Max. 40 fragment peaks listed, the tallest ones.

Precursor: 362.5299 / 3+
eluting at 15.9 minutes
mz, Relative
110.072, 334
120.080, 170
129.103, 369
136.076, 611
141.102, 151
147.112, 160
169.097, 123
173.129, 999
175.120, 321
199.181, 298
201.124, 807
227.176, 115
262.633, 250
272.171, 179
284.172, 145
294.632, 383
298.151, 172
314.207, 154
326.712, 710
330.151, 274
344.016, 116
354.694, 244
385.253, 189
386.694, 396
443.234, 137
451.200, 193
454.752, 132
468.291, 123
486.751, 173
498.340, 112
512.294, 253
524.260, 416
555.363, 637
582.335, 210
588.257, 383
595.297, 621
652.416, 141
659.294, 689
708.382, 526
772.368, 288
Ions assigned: 110.07 (imm. H) | 173.13 (a2) | 175.12 (y1) | 199.18 (int(LL-CO)) | 201.12 (b2) | 227.18 (int(LL)) | 262.63 (y4-CH4SO++) | 294.63 (y4++) | 298.15 (y5-CH4SO++) | 314.21 (b3) | 330.15 (y5++) | 354.69 (y6-CH4SO++) | 386.69 (y6++) | 443.23 (y7++) | 451.20 (y3) | 454.75 (y8-CH4SO++) | 486.75 (y8++) | 524.26 (y4-CH4SO) | 588.26 (y4) | 595.30 (y5-CH4SO) | 659.29 (y5) | 708.38 (y6-CH4SO)
Candidate peptides: {"LSLLAHM(ox)ER": "very strong"}
Share of listed intensity explained: 63%
Cleavages seen: 7 of 8
Protein match: Spermatogenesis-associated protein 45 (SPATA45, Q537H7)
Position in protein: 78-86
Protein's organism: Homo sapiens
Observed mass: 1084.568 Da
Order taken from the database: M7-E8

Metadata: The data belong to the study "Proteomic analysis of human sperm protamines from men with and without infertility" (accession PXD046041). The sample comes from Homo sapiens. Conditions of this sample: material: sperm; extract: acid-extracted protamines, gel bands of protamine 1 and 2. Enzymatic digestion was performed using trypsin. The instrument used was Orbitrap Fusion Lumos.